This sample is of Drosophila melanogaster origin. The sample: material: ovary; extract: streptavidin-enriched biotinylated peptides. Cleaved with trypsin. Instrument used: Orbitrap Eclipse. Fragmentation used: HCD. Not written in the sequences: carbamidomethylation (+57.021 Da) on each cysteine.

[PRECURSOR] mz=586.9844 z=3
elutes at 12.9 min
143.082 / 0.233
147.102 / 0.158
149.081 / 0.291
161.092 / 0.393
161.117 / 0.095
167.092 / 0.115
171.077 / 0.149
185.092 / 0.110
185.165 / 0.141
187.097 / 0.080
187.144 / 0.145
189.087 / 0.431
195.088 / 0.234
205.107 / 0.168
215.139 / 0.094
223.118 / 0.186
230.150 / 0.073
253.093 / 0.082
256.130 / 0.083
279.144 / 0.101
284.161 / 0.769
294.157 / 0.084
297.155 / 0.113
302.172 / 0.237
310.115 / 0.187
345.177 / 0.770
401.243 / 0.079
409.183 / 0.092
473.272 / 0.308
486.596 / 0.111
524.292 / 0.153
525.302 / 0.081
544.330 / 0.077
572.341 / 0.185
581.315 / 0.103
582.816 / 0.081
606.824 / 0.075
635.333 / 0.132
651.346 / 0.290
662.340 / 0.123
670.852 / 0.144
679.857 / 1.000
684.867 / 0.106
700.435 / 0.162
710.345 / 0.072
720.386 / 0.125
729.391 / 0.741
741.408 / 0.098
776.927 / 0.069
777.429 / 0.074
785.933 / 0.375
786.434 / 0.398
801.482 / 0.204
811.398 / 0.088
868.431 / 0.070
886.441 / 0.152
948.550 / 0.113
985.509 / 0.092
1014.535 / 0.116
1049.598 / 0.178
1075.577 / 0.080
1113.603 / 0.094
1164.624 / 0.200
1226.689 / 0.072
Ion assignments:
161.092 → y2
345.177 → y4
473.272 → y5
572.341 → y6
700.435 → y7
801.482 → y8
948.550 → y9
1049.598 → y10
525.302 → y10++
1164.624 → y11
582.816 → y11++
651.346 → y12++
679.857 → y13++
729.391 → y14++
486.596 → y14+++
785.933 → y15++
524.292 → y15+++
189.087 → b2
302.172 → b3
401.243 → b4
710.345 → b7
811.398 → b8
143.082 → y2-H2O
670.852 → y13-H2O++
720.386 → y14-H2O++
776.927 → y15-H2O++
171.077 → b2-H2O
284.161 → b3-H2O
635.333 → b12-NH3++
167.092 → int. GH-CO
185.092 → int. PS
187.144 → int. TL-CO
195.088 → int. GH
215.139 → int. TL
230.150 → int. TK
253.093 → int. HD
256.130 → int. PSA
294.157 → int. VGH
310.115 → int. GHD
409.183 → int. VGHD
777.429 → y15-H2O++ isotope
786.434 → y15++ isotope
Best match: STLVGHDTFTKVKPSAA (0.99)
Mods: none | Elemental formula: C78H127N21O25 | Precursor error: +0.1 ppm | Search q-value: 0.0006 | Protein: Streptavidin (P22629) | Protein's organism: Streptomyces avidinii | Measured neutral mass: 1757.931 Da | Cleavage: one end was not made by the enzyme | Residues the ladder does not order: S1-T2, P14-S15